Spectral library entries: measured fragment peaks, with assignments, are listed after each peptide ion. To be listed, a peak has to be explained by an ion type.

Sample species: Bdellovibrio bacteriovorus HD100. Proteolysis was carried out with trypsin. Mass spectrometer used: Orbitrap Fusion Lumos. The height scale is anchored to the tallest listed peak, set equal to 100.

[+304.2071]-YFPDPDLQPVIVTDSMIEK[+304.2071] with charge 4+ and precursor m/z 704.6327
169.133 15 int. PV-CO
197.128 21 int. PV
213.086 45 int. PD
281.679 7 y2-H2O(2+)
310.212 24 int. PVI
326.170 8 int. PDL
347.225 9 y3(2+)
403.182 10 int. VTDS
409.280 11 int. PVIV
425.164 6 int. PDPD
440.281 7 a1
451.319 78 y1
454.228 18 int. PDLQ
468.277 32 b1
562.351 12 y2-H2O
580.362 100 y2
615.344 79 b2
693.445 33 y3
827.424 100 b4
911.522 10 y5
1026.541 6 y6
1039.505 41 b6
1127.591 14 y7
1152.592 17 b7
1226.662 10 y8
1280.648 36 b8
Certainty: very high

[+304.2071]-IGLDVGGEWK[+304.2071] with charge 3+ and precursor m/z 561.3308
159.091 29 imm(W)
244.092 4 int. GGE
286.139 3 int. GLD
305.214 8 whole tag
310.689 27 y2-NH3(2+)
319.202 6 y2(2+)
390.302 5 a1
418.297 20 b1
451.319 85 y1
475.319 16 b2
588.402 14 b3
620.370 2 y2-NH3
637.398 47 y2
703.429 100 b4
748.429 2 y3-H2O
766.438 3 y3
774.503 3 a5
802.497 13 b5
823.463 6 y4
859.519 9 b6
880.482 7 y5
916.540 12 b7
1017.589 5 a8
1045.584 10 b8
Certainty: very high

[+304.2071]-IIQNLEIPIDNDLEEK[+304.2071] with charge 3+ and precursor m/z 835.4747
326.171 17 int. PID
418.299 57 b1
451.320 64 y1
531.383 68 b2
555.240 42 int. PIDND
580.365 37 y2
659.444 52 b3
688.864 27 y9(2+)
709.405 44 y3
773.481 90 b4
822.491 33 y4
886.572 38 b5
1015.610 100 b6
1128.695 35 b7
1376.729 41 y9
Certainty: very high